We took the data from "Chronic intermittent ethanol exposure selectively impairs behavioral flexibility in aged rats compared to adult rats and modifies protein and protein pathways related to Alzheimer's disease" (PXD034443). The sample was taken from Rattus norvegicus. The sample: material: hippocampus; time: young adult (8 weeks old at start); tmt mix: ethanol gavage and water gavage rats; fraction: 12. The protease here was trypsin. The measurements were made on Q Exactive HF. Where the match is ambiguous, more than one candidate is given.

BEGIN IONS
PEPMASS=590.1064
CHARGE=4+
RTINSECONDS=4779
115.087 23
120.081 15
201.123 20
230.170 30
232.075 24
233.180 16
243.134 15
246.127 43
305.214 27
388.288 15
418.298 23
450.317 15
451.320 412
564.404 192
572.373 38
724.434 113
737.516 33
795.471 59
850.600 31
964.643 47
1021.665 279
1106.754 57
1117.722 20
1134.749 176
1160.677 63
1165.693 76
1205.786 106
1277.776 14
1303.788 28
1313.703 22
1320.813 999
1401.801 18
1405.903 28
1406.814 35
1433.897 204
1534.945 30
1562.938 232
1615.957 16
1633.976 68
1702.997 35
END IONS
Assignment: (tmtpro)-K(tmtpro)LNGLADLEAC(cam)IK(tmtpro) [very strong]
Formula: C86[13C]21H184N20[15N]6O29S
Monoisotopic mass: 2356.3970 Da
Error: -0.2 ppm
Intensity explained: 86%
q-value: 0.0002
Precursor neutral mass: 2356.396 Da
Order taken from the database: none
Assigned peaks:
- internal AC(cam), 232.08
- internal LE, 243.13
- intact tag, 305.21
- y1, 451.32
- y2, 564.40
- y3, 724.43
- b1, 737.52
- y4, 795.47
- b2, 850.60
- b3, 964.64
- b4, 1021.67
- a5, 1106.75
- b5-NH3, 1117.72
- b5, 1134.75
- b6, 1205.79
- b7-NH3, 1303.79
- b7, 1320.81
- a8, 1405.90
- b8, 1433.90
- a9, 1534.95
- b9, 1562.94
- b10-H2O, 1615.96
- b10, 1633.98